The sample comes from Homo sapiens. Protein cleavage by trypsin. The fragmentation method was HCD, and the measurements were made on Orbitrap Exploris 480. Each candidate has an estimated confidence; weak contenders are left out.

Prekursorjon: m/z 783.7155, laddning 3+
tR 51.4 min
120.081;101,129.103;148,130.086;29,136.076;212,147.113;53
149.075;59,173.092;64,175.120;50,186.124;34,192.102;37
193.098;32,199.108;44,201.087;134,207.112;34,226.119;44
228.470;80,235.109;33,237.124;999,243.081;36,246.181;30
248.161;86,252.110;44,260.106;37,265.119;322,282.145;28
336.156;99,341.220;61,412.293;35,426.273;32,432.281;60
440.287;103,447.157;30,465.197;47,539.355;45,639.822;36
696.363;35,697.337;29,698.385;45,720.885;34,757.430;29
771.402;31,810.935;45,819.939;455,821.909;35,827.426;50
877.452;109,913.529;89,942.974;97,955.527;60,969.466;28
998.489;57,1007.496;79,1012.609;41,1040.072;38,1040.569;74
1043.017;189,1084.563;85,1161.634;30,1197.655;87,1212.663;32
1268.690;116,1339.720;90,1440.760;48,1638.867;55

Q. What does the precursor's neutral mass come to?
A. A neutral mass of 2348.125 Da follows from (m/z − 1.00728) × 3.

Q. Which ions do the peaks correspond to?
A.
y1-H2O 129.103
y1-NH3 130.086
imm Y 136.076
y1 147.113
int(TA) 173.092
int(PT) 199.108
int(AE) 201.087
int(YA-CO) 207.112
int(YA) 235.109
a2 237.124
y2 248.161
b2 265.119
b3 336.156
y4 432.281
int(AEMD) 447.157
b4 465.197
y6 698.385
y13^2 720.885
y15-H2O^2 810.935
y15^2 819.939
y7 827.426
y16^2 877.452
y17^2 942.974
y8 955.527
y18-H2O^2 998.489
y18^2 1007.496
y19^2 1043.017
y9 1084.563
y10 1197.655
y11 1268.690
y12 1339.720
y13 1440.760
y15 1638.867

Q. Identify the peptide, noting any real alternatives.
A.
1) TYAEMDPTTAALEKEHEAITK (99%)

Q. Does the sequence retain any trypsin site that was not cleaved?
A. Missed after K14; count 1.

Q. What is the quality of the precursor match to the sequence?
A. The theoretical value, m/z 783.7141, yields a relative error of +1.7 ppm.